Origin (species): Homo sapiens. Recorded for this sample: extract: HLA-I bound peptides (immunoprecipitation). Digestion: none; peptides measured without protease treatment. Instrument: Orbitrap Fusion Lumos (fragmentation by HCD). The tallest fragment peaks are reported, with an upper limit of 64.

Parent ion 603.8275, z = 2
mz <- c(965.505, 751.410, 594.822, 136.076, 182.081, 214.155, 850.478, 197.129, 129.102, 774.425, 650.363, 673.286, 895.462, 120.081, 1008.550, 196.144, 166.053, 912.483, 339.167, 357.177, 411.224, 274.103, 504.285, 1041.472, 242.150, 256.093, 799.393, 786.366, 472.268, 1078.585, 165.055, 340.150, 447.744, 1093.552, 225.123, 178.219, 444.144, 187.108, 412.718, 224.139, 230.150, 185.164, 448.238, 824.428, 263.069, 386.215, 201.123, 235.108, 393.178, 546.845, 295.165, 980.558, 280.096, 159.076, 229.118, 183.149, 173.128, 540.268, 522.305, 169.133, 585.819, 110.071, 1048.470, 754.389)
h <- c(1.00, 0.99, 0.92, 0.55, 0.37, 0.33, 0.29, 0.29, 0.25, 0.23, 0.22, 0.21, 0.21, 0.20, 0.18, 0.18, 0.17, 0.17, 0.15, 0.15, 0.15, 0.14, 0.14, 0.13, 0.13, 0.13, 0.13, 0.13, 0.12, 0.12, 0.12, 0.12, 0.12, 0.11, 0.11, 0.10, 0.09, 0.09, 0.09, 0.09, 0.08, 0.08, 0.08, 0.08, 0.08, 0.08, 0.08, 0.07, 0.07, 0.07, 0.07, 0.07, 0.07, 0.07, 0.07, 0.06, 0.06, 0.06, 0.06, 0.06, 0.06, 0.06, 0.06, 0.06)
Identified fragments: 182.081 [y1 +Y] | 295.165 [y2 +L] | 522.305 [y4 +RA] | 650.363 [y5 +Q] | 751.410 [y6 +T] | 850.478 [y7 +V] | 965.505 [y8 +D] | 1078.585 [y9 +L] | 242.150 [b2 +QL] | 357.177 [b3 +D] | 912.483 [b8] | 224.139 [b2-H2O] | 225.123 [b2-NH3] | 339.167 [b3-H2O] | 340.150 [b3-NH3] | 540.268 [b5-NH3] | 824.428 [b7-NH3] | 412.718 [b7-NH3(2+)] | 895.462 [b8-NH3] | 447.744 [b8-H2O(2+)] | 448.238 [b8-NH3(2+)] | 1008.550 [b9-NH3] | 504.285 [b9-H2O(2+)] | 214.155 [a2] | 594.822 [precursor-H2O(2+)] | 173.128 [int(VT-CO)] | 201.123 [int(VT)] | 229.118 [int(LD)] | 386.215 [int(TQR)] | 136.076 [immonium Y]
Match: QLDVTQRALY, 99%
Mods: none
Molecular formula: C53H87N15O17
Calculated mass: 1205.6404 Da
Precursor mass error: +0.0 ppm
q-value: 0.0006
Source protein: Zinc finger protein 460 (ZNF460, Q14592)